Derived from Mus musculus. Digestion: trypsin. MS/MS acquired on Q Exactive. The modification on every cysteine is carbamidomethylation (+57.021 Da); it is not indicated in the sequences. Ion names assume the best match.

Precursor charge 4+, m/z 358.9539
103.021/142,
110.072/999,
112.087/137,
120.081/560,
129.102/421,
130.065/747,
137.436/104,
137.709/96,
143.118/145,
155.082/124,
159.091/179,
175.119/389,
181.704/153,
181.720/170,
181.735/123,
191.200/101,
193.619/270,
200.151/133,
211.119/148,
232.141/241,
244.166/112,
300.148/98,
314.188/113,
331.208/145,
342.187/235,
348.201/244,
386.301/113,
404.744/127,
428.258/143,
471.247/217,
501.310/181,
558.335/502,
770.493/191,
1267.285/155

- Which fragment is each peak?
  y1 +R at 175.119 | y2 +G at 232.141 | y3 +V at 331.208 | y5 +GI at 501.310 | y6 +G at 558.335 | y7^2 +H at 348.201 | y8^2 +L at 404.744 | b4 at 471.247 | b2-NH3 at 211.119 | a2 at 200.151 | internal GP at 155.082 | imm H at 110.072 | imm R-NH3 at 112.087 | imm W at 159.091

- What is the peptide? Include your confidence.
  RAWGPGLHGGIVGR
Reliability: confident
Alternatives: none

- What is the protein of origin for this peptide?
  Filamin-B (Flnb, Q80X90), residues 553 to 566.

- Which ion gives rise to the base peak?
  At m/z 110.072: imm H, corresponding to the immonium ion of histidine.

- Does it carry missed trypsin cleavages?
  Number missed: 1, directly after R1.

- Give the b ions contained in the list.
  b4.